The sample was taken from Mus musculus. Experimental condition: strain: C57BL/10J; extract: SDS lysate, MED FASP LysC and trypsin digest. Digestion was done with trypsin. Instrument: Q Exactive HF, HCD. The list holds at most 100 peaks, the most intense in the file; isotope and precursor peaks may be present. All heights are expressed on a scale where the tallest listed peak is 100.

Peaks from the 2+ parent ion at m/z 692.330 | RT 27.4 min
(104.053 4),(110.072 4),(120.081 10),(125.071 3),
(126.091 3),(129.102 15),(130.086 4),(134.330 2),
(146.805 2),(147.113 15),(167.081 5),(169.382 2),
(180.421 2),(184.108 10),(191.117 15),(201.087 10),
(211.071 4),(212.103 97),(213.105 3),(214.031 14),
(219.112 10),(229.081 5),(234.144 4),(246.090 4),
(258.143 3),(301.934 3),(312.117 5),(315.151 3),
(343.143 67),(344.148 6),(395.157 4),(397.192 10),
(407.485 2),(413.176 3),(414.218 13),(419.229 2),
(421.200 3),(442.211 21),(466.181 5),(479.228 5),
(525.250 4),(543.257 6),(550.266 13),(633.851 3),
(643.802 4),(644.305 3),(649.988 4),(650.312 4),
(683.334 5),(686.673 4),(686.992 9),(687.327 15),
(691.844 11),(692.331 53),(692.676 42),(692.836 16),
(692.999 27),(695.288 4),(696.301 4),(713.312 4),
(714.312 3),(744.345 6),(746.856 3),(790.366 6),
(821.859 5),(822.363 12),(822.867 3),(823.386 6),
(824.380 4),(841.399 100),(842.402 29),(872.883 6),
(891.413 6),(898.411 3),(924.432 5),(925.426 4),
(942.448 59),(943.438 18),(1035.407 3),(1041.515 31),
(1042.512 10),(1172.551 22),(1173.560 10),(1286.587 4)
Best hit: PNMVTPGHACTQK
Probability: 0.99
Monoisotopic mass: 1382.6435 Da
Intensity explained: 67%
Bonds covered: 10 of 12
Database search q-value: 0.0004
Order not fixed by the main ion series: C10-Q12
Peak annotations: 104.053: M immonium | 110.072: H immonium | 129.102: y1-18 | 130.086: y1-17 | 147.113: y1 | 184.108: a2 | 212.103: b2 | 213.105: b2 iso1 | 246.090: internal-NM | 258.143: y2-17 | 315.151: a3 | 343.143: b3 | 344.148: b3 iso1 | 414.218: a4 | 421.200: y8^2+ | 442.211: b4 | 479.228: y4 | 525.250: b5-18 | 543.257: b5 | 550.266: y5 | 643.802: y12^2+ | 644.305: y12^2+ iso1 | 687.327: y6 | 692.331: precursor^2+ | 692.836: precursor^2+ iso1 | 744.345: y7 | 823.386: y8-18 | 841.399: y8 | 842.402: y8 iso1 | 924.432: y9-18 | 942.448: y9 | 1041.515: y10 | 1042.512: y10 iso1 | 1172.551: y11 | 1173.560: y11 iso1 | 1286.587: y12